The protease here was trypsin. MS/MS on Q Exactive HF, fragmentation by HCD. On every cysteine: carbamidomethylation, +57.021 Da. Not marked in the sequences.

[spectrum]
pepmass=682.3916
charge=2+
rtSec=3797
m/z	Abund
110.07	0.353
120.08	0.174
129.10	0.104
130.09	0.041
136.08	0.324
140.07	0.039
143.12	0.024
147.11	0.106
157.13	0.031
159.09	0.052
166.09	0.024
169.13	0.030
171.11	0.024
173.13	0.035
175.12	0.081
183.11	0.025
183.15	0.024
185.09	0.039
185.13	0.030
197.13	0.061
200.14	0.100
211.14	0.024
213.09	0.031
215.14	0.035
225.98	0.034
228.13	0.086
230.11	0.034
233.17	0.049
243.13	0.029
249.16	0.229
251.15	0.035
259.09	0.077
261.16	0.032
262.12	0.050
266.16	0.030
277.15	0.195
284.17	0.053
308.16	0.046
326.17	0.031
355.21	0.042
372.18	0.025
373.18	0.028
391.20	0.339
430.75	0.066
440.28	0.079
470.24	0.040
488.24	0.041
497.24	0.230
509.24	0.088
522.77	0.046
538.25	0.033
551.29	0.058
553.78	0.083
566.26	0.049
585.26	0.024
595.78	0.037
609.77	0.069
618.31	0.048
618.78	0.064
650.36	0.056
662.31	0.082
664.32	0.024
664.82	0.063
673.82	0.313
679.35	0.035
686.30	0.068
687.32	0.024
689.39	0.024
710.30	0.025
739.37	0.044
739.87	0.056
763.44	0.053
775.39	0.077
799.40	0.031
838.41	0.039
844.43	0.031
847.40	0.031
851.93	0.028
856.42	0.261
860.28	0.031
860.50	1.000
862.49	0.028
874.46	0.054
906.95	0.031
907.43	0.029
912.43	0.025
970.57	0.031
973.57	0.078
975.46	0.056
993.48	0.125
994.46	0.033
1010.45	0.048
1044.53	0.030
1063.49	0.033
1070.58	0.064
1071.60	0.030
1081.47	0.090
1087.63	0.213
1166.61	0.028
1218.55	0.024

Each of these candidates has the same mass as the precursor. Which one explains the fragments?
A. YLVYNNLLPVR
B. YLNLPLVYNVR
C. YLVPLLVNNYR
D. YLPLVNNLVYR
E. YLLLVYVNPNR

Choice B (YLNLPLVYNVR).

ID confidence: almost certain, 99%
Assigned peaks: 136.08 is Imm-Y | 175.12 is y1 | 249.16 is a2 | 277.15 is b2 | 373.18 is b3-18 | 391.20 is b3 | 430.75 is y7^2+ | 551.29 is y4 | 650.36 is y5 | 763.44 is y6 | 860.50 is y7 | 973.57 is y8 | 1070.58 is y9-17 | 1087.63 is y9